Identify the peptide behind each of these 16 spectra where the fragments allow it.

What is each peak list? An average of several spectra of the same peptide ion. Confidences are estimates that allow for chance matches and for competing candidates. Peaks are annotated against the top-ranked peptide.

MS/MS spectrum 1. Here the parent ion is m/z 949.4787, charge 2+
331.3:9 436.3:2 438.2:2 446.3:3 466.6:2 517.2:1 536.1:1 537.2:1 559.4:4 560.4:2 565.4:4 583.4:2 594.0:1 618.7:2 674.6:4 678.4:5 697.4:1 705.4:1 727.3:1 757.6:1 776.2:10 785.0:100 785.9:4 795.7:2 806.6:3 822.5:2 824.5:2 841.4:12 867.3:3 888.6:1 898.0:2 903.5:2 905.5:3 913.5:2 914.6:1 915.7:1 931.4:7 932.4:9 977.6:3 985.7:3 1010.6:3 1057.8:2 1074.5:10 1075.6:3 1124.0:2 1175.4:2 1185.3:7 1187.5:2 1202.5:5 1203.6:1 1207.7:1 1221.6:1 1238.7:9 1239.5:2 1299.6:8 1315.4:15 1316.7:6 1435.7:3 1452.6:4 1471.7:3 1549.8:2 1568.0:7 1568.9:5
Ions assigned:
y3	331.3
y4	446.3
y5	559.4
y5 M+1	560.4
b6-H2O	565.4
b6	583.4
y6	674.6
b7-H2O	678.4
y15-H2O(2+)	776.2
y15(2+)	785.0
b8-H2O	806.6
b8	824.5
y16(2+)	841.4
y8	903.5
b10-H2O	977.6
y10	1074.5
y10 M+1	1075.6
y11	1202.5
y11 M+1	1203.6
y12	1315.4
b14-NH3	1435.7
y14	1471.7
b15	1568.0
Peptide: ESLPGVLQNGQTDLDPSK 0.99
Chemical formula: C80H132N22O31
Bond coverage: 11 of 17

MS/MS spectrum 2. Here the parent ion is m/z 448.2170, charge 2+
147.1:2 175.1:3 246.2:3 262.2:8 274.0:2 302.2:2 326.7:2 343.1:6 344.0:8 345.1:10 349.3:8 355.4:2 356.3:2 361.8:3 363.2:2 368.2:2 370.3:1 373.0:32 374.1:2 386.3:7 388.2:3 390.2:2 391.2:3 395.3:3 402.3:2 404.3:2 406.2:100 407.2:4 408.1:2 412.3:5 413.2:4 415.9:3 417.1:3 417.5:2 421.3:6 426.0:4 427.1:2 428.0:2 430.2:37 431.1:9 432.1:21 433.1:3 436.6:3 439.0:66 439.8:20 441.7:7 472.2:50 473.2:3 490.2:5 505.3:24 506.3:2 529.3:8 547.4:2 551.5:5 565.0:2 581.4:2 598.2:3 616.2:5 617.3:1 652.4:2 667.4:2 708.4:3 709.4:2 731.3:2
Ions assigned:
y1	175.1
y2	262.2
y3	349.3
y4-H2O	388.2
b4	391.2
y4	406.2
y4 M+1	407.2
prec-H2O(2+)	439.0
b5-H2O	472.2
b5-H2O M+1	473.2
b5	490.2
y5	505.3
y5 M+1	506.3
b6-H2O	529.3
b6	547.4
b7-H2O	616.2
b7-H2O M+1	617.3
Peptide: EGGFVGSSR 0.99
Chemical formula: C37H58N12O14
Bond coverage: 5 of 8

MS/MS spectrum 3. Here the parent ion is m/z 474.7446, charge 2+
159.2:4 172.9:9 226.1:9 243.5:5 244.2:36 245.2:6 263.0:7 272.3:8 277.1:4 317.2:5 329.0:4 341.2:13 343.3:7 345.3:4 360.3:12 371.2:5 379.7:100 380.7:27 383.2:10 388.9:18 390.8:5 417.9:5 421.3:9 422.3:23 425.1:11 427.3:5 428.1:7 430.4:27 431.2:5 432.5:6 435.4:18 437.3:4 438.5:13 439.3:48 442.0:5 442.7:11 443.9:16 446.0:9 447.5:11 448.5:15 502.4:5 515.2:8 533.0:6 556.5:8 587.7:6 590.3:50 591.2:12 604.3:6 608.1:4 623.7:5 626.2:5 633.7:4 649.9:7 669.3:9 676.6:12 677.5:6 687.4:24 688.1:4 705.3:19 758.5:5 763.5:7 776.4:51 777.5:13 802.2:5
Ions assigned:
y2-H2O	226.1
y2	244.2
b4-H2O	341.2
y3	343.3
y7-H2O(2+)	379.7
y7(2+)	388.9
y4 or y8-H2O(2+)	430.4
y8(2+)	439.3
y5	590.3
y5 M+1	591.2
b7-H2O	687.4
b7	705.3
y7	776.4
y7 M+1	777.5
Peptide: ATSVC(+57.02)SVPK 0.99
Chemical formula: C39H69N11O14S
Bond coverage: 5 of 8

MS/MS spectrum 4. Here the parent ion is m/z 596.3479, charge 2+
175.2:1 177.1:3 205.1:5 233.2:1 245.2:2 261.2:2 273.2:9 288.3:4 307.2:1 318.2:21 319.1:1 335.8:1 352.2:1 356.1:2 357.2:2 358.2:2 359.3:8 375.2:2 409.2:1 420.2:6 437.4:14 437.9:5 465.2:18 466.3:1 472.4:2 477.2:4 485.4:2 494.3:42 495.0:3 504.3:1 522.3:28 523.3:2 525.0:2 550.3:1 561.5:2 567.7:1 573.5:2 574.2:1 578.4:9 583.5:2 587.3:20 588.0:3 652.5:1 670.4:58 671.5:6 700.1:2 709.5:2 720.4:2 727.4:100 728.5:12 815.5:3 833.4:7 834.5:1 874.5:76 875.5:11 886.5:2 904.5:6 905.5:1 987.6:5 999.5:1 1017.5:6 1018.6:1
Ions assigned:
a2	177.1
b2	205.1
y2	288.3
b3	318.2
y3	359.3
a4	437.4
y8(2+)	437.9
b4	465.2
b4 M+1	466.3
y4	472.4
y9(2+)	494.3
b5	522.3
b5 M+1	523.3
prec-H2O(2+)	587.3
y6	670.4
y6 M+1	671.5
y7	727.4
y7 M+1	728.5
b8-H2O	815.5
b8	833.4
b8 M+1	834.5
y8	874.5
y8 M+1	875.5
b9	904.5
b9 M+1	905.5
y9	987.6
b10	1017.5
b10 M+1	1018.6
Peptide: GFLFGPTLALR 0.99
Chemical formula: C58H90N14O13
Bond coverage: 8 of 10

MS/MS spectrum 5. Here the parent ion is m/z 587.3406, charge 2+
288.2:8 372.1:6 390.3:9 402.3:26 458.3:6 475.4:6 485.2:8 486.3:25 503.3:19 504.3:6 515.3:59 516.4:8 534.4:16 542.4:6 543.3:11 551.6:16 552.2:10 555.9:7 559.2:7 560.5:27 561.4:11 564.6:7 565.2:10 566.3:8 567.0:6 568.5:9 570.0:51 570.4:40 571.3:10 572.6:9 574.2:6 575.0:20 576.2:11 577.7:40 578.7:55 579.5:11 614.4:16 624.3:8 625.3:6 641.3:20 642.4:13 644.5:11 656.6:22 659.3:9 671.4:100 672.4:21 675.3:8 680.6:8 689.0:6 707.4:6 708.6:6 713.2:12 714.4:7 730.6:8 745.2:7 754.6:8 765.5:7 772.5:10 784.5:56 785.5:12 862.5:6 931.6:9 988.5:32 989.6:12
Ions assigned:
y2	288.2
b4-H2O	372.1
b4	390.3
y3	402.3
b5-H2O	485.2
b5	503.3
b5 M+1	504.3
y4	515.3
y4 M+1	516.4
b6-H2O	542.4
b6-NH3	543.3
prec-H2O(2+)	578.7
y5	614.4
b7-H2O	641.3
b7	659.3
y6	671.4
y6 M+1	672.4
b8	772.5
y7	784.5
y7 M+1	785.5
y8	931.6
y9	988.5
y9 M+1	989.6
Peptide: GQGFLGVINLR 0.99
Chemical formula: C53H88N16O14
Bond coverage: 8 of 10

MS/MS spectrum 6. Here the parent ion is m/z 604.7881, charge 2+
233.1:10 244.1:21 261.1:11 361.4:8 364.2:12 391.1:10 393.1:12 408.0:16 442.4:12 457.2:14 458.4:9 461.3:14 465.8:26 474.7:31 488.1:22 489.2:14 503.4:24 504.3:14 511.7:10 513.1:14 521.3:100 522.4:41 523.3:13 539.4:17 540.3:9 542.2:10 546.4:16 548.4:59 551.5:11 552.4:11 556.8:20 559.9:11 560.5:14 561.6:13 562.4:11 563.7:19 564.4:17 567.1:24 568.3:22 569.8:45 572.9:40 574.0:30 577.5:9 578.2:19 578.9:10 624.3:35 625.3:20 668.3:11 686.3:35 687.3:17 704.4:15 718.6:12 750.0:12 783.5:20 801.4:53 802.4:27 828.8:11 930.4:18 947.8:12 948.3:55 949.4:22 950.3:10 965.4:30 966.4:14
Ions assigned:
a2	233.1
y2	244.1
b2	261.1
y3	391.1
b3	408.0
y8(2+)	474.7
y4	488.1
y9(2+)	548.4
b5	624.3
y6-H2O	668.3
y6	686.3
y6 M+1	687.3
y7	801.4
y7 M+1	802.4
y8-H2O	930.4
y8	948.3
y8 M+1	949.4
b8	965.4
b8 M+1	966.4
Peptide: IFM(+15.99)DTPPM(+15.99)PK 0.99
Chemical formula: C54H85N11O16S2
Bond coverage: 8 of 9

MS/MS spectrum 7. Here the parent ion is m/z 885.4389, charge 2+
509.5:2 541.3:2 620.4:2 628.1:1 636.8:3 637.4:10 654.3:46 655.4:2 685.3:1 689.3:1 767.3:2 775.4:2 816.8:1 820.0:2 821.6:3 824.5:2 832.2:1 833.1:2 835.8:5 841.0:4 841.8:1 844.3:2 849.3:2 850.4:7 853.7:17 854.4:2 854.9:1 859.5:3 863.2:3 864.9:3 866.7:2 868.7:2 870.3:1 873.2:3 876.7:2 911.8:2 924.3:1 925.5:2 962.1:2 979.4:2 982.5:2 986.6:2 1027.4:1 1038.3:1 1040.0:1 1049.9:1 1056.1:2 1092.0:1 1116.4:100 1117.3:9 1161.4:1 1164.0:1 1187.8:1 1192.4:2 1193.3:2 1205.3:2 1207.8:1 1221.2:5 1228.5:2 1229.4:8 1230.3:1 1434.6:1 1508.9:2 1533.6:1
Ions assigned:
b5	541.3
b6-NH3	637.4
b6	654.3
b6 M+1	655.4
y7	775.4
y8-NH3	873.2
y10	1116.4
y10 M+1	1117.3
y11	1229.4
y11 M+1	1230.3
Peptide: AQQNVIPEDPLDNVFA 0.90
Chemical formula: C78H120N20O27
Bond coverage: 3 of 15

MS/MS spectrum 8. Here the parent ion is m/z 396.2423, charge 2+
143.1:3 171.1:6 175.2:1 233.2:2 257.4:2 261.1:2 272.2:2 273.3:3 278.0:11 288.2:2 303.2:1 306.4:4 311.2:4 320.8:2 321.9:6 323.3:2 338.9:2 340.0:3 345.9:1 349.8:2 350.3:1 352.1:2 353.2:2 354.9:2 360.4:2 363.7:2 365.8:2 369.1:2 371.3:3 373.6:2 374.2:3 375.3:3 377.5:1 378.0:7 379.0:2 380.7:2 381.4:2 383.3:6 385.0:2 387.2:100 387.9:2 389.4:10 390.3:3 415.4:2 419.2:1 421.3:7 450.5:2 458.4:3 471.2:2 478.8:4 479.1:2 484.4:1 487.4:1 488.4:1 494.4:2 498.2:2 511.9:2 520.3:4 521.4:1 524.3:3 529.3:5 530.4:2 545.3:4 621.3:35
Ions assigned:
a2	143.1
b2	171.1
b3	272.2
b4-H2O	353.2
b4	371.3
prec-H2O(2+)	387.2
y3	421.3
y4	520.3
y4 M+1	521.4
y5	621.3
Peptide: AVTVFVR 0.55 / GITVVFR 0.05

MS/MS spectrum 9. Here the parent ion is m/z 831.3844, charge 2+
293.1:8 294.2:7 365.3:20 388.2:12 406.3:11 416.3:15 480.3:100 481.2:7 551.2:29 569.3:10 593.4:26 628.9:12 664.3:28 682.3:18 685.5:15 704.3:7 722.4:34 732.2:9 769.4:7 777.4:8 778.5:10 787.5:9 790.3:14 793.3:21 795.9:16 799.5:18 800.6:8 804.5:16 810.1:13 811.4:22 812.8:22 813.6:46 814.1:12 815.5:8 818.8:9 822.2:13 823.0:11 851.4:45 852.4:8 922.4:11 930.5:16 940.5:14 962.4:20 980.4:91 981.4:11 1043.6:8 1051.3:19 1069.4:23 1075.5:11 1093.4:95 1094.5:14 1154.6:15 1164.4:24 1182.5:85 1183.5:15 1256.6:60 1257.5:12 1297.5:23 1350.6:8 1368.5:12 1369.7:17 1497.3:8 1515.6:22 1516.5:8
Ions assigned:
b2	293.1
y3	365.3
b3-H2O	388.2
b3	406.3
y4	480.3
y4 M+1	481.2
b4-H2O	551.2
b4	569.3
y5	593.4
y10(2+)	628.9
b5-H2O	664.3
b5	682.3
y11(2+)	685.5
y6-H2O	704.3
y6	722.4
b6-H2O	793.3
b6	811.4
prec-H2O(2+)	822.2
y7	851.4
y7 M+1	852.4
b7-H2O	922.4
b7	940.5
y8-H2O	962.4
y8	980.4
y8 M+1	981.4
b8	1069.4
y9-H2O	1075.5
y9	1093.4
y9 M+1	1094.5
a9	1154.6
b9	1182.5
b9 M+1	1183.5
y10	1256.6
y10 M+1	1257.5
b10	1297.5
b11-H2O	1350.6
b11	1368.5
y11	1369.7
b12	1515.6
b12 M+1	1516.5
Peptide: EYLYLEEELDAM(+15.99)K 0.99
Chemical formula: C74H112N14O27S
Bond coverage: 11 of 12

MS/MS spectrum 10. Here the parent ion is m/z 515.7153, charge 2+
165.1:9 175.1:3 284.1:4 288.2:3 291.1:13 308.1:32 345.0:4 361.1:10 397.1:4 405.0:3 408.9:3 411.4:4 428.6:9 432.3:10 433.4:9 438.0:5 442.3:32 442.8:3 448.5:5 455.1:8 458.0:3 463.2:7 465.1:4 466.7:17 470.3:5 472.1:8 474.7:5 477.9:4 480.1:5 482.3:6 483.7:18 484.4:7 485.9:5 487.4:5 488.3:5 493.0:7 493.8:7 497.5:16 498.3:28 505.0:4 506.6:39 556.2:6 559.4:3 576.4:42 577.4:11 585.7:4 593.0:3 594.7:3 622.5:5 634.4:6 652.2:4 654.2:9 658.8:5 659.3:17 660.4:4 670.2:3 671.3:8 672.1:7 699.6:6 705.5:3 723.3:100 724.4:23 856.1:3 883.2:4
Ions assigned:
y1	175.1
b2	308.1
y2	361.1
y3	432.3
y7(2+)	442.3
b3	455.1
prec-H2O(2+)	506.6
y5	576.4
y5 M+1	577.4
b6-H2O	652.2
b6	670.2
y6	723.3
y6 M+1	724.4
y7	883.2
Peptide: FC(+57.02)M(+15.99)GSAWR 0.99
Chemical formula: C44H63N13O12S2
Bond coverage: 6 of 7

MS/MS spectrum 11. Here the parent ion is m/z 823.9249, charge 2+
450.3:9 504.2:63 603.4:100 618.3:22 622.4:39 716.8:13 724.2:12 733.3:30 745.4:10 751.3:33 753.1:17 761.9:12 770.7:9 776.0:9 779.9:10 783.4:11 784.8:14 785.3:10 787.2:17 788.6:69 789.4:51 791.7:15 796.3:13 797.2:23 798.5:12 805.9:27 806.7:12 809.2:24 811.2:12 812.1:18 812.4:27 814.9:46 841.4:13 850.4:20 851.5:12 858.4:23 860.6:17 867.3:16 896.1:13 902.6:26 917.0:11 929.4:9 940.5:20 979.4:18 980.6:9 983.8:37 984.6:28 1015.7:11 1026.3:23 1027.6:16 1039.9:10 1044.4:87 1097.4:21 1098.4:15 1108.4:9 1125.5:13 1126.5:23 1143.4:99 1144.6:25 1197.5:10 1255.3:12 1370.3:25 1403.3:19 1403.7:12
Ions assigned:
y4	504.2
y5	603.4
y12(2+)	716.8
b7	745.4
prec-H2O(2+)	814.9
b8-NH3	841.4
b8	858.4
y7	902.6
y8	1015.7
b9	1044.4
b10-H2O	1125.5
b10-NH3 or y9-H2O	1126.5
b10	1143.4
b12	1403.7
Peptide: DVSNSEILWVPYPK 0.99
Chemical formula: C77H115N17O23
Bond coverage: 7 of 13

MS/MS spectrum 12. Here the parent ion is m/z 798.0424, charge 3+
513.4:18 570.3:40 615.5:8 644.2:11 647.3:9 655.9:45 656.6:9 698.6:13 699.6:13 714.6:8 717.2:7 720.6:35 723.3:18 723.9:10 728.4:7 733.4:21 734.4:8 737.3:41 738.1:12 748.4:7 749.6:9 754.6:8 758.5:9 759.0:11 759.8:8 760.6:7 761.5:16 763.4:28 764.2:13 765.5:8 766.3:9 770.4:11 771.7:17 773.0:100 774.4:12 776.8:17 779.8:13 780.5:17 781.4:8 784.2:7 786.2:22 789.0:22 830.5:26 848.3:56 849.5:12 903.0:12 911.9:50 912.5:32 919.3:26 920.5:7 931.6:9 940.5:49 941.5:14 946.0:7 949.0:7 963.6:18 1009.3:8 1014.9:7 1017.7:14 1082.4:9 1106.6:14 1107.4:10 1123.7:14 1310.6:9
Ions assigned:
y5	513.4
y6	570.3
y11(2+)	615.5
y12(2+)	644.2
b12(2+)	655.9
b13-H2O(2+)	728.4
y7	733.4
y7 M+1	734.4
b13(2+)	737.3
b14(2+)	773.0
b15(2+)	830.5
y8	848.3
b16-H2O(2+)	903.0
b16(2+)	911.9
y9	919.3
b17-H2O(2+)	931.6
b17(2+)	940.5
b19(2+)	1017.7
y10	1082.4
b10	1106.6
b10 M+1	1107.4
b21(2+)	1123.7
b12	1310.6
Peptide: DLTQVLAHDLGM(+15.99)YADYGPGPDK 0.90
Chemical formula: C105H158N26O36S
Bond coverage: 10 of 21

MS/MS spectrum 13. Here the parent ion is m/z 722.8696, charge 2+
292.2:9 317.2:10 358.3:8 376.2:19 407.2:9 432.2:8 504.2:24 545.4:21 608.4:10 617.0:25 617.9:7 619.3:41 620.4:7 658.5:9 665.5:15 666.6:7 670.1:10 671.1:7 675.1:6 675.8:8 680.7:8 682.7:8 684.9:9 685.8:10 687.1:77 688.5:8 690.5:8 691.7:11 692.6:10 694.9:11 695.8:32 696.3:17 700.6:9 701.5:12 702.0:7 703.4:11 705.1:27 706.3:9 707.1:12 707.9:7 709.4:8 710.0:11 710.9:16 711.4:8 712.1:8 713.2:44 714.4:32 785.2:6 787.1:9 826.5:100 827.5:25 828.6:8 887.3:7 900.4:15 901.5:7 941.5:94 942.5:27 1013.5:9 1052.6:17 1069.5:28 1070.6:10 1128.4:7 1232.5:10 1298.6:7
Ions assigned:
y3	317.2
b3	376.2
y4	432.2
b4	504.2
y5	545.4
y11(2+)	617.0
b5	619.3
b5 M+1	620.4
y6	658.5
y12(2+)	665.5
y7-H2O	711.4
y8	826.5
y8 M+1	827.5
b8	900.4
b8 M+1	901.5
y9	941.5
y9 M+1	942.5
b9	1013.5
y10-NH3	1052.6
y10	1069.5
y10 M+1	1070.6
b10	1128.4
y11	1232.5
b12	1298.6
Peptide: DPYQDPAILDGLK 0.99
Chemical formula: C65H101N15O22
Bond coverage: 10 of 12

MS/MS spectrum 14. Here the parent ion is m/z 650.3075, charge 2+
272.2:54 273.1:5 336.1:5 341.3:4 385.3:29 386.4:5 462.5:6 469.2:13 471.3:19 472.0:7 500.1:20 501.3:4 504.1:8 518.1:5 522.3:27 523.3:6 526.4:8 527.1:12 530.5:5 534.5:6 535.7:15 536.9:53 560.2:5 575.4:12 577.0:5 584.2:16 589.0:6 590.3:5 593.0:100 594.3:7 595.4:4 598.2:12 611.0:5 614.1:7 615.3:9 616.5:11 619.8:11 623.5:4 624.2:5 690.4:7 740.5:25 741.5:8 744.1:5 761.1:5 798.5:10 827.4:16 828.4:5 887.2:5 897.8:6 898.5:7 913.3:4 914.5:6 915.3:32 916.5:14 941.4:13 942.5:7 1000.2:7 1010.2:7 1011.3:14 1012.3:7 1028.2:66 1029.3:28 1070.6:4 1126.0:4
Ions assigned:
y2	272.2
y3	385.3
y3 M+1	386.4
y8(2+)	471.3
y4	522.3
y4 M+1	523.3
y9(2+)	535.7
b5	560.2
y10(2+) or y5	593.0
y6	740.5
y6 M+1	741.5
b7-NH3	761.1
y7	827.4
y7 M+1	828.4
b8	915.3
y8	941.4
y8 M+1	942.5
b9-NH3	1011.3
b9-NH3 M+1	1012.3
b9	1028.2
b9 M+1	1029.3
y9	1070.6
Peptide: DNENSFAHIPR 0.99
Chemical formula: C55H82N18O19
Bond coverage: 7 of 10

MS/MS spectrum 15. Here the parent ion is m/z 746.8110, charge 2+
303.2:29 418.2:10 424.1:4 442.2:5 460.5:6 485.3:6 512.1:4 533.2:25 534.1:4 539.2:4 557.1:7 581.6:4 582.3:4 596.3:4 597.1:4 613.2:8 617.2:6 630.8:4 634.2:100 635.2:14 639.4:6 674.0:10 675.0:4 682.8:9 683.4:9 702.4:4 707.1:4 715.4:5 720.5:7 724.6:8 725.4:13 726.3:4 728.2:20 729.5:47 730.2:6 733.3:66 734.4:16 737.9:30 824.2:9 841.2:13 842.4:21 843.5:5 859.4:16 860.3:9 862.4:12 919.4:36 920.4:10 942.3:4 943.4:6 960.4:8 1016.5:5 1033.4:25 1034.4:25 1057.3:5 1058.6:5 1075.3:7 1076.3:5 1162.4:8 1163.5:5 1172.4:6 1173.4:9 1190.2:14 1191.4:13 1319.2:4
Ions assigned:
y2	303.2
y3	418.2
b5-H2O	442.2
y4	533.2
y4 M+1	534.1
b6-NH3	557.1
b7-H2O	613.2
y5-NH3	617.2
y5	634.2
y5 M+1	635.2
y11(2+)	639.4
y12-H2O(2+)	674.0
y12(2+)	682.8
y6-H2O	715.4
y6	733.3
y6 M+1	734.4
prec-H2O(2+)	737.9
b9	859.4
b9 M+1	860.3
y7	862.4
y8	919.4
y8 M+1	920.4
b10-H2O	942.3
b10-NH3	943.4
b10	960.4
y9-NH3	1016.5
y9	1033.4
b11-H2O	1057.3
b11	1075.3
b11 M+1	1076.3
b12-H2O	1172.4
b12-NH3	1173.4
Peptide: GASDENGEVTDDQR 0.99
Chemical formula: C56H89N19O29
Bond coverage: 10 of 13

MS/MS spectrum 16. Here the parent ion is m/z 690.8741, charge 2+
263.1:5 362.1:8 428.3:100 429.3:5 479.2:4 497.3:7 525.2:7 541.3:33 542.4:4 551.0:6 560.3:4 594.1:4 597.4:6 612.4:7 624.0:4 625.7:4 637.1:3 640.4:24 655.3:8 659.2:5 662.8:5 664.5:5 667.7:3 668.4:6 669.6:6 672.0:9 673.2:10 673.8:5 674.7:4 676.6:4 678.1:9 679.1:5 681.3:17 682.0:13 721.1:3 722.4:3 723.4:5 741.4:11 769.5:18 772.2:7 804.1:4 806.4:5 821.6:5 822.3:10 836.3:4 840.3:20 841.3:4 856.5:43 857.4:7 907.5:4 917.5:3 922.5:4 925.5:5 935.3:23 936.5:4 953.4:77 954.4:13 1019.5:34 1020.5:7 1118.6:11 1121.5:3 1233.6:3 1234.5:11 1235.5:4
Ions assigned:
b2	263.1
b3	362.1
y4	428.3
y4 M+1	429.3
b4	525.2
y5	541.3
y5 M+1	542.4
y6	640.4
prec-H2O(2+)	682.0
b6	741.4
y7	769.5
b7-H2O	822.3
b7	840.3
b7 M+1	841.3
y8	856.5
y8 M+1	857.4
b8-H2O	935.3
b8	953.4
b8 M+1	954.4
y9	1019.5
y9 M+1	1020.5
y10	1118.6
b10	1121.5
y11	1233.6
b11	1234.5
b11 M+1	1235.5
Peptide: FDVYSEVLPALK 0.99
Chemical formula: C66H101N13O19
Bond coverage: 10 of 11

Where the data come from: The sample analysed here came from Schizosaccharomyces pombe. Precursor fragmentation: CID. Fragment tolerance: 0.5 m/z.